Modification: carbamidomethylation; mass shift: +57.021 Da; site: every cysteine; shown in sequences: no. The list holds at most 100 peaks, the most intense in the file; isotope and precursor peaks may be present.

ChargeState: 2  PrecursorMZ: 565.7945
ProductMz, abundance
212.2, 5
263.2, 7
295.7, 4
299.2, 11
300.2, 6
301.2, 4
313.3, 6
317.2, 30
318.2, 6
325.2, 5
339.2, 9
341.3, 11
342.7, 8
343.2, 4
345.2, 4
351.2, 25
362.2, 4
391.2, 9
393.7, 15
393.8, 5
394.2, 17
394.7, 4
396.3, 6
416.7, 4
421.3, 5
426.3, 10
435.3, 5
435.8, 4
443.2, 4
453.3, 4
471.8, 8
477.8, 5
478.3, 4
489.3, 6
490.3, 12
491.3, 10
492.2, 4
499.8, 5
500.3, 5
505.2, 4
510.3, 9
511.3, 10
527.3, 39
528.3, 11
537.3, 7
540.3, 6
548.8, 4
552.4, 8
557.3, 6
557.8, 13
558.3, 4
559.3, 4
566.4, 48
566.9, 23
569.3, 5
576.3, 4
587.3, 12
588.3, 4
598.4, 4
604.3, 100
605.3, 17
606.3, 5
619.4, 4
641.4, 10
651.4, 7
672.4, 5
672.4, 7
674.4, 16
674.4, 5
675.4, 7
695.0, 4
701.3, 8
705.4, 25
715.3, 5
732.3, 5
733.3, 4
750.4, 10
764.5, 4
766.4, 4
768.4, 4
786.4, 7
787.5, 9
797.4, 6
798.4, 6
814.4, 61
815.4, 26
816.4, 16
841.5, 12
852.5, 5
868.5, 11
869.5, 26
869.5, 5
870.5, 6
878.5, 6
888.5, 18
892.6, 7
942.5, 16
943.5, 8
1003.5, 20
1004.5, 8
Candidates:
1) DM[+15.9949]KVNPIQGL, probability 0.99
Molecular formula: C48H83N13O16S
Mass error: -5.0 ppm
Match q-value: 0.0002
Taxon: Homo sapiens
Measured neutral mass: 1129.574 Da
Residues whose order the peaks leave open: D1-M2, G9-L10
Peak annotations:
* 263.2 = b2
* 299.2 = y3-18
* 317.2 = y3
* 351.2 = b6^2+
* 391.2 = b3
* 471.8 = b8^2+
* 490.3 = b4
* 510.3 = y5-17
* 527.3 = y5
* 528.3 = y5 M+1
* 576.3 = a5
* 587.3 = b5-17
* 588.3 = b5-17 M+1
* 604.3 = b5
* 605.3 = b5 M+1
* 641.4 = y6
* 701.3 = b6
* 797.4 = b7-17
* 814.4 = b7
* 815.4 = b7 M+1
* 868.5 = y8
* 942.5 = b8
* 943.5 = b8 M+1

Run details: Sample organism: Homo sapiens. Proteogenomic atlas of the healthy human neural retina, combining long-read RNA sequencing, whole-genome sequencing and shotgun proteomics to find novel transcript and protein isoforms. Neural retina from three donors without visual impairment was digested with several proteases to maximise coverage and searched against a custom database of predicted novel open reading frames. Experimental condition: material: neural retina; clinical group: healthy (no visual impairment). For digestion, chymotrypsin was used. Data acquired on timsTOF Pro 2. Expect fragment mass errors of up to 0.5 m/z.